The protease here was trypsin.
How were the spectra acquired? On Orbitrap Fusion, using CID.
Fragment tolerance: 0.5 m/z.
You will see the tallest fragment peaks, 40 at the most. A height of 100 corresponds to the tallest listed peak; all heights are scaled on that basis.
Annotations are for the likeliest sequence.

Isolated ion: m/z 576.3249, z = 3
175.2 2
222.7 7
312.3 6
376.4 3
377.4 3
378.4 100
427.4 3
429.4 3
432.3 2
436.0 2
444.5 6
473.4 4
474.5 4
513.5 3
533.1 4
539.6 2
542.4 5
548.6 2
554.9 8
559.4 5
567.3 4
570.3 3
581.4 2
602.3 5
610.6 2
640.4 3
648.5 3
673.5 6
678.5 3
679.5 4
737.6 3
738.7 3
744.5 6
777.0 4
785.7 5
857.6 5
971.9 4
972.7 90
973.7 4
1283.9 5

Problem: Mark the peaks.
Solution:
175.2 → y1 +R
444.5 → y3 +LR
559.4 → y4 +D
378.4 → y6++ +PV
436.0 → y7++ +D
648.5 → y12++
432.3 → b2 +(+229.16)-SD
673.5 → b5 +AVA
744.5 → b6 +A
857.6 → b7 +L
429.4 → b7++
972.7 → b8 +D
1283.9 → b11 +PVD
777.0 → b13++ +LR
737.6 → y6-H2O
973.7 → b8 M+1

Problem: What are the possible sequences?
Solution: (+229.16)-SDAVAALDPVDLRR 99%